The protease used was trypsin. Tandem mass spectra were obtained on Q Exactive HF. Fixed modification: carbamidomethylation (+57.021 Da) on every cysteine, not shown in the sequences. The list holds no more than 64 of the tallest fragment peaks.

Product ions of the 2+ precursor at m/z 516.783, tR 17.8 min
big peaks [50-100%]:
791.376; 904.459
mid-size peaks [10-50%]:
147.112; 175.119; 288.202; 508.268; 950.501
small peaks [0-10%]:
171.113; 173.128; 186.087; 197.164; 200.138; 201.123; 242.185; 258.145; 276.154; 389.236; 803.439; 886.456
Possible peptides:
1. KLSAN[Deamidated]ELEK: 55%
2. KIEEEKEK: 10%
Different peptides fit this precursor.
Identified fragments, taking the likeliest candidate:
791.38	y7
904.46	y8
508.27	parent-NH3++
147.11	y1
242.19	b2
201.12	internal LS
258.15	b5++
276.15	y2
389.24	y3
173.13	internal LS-CO
886.46	b8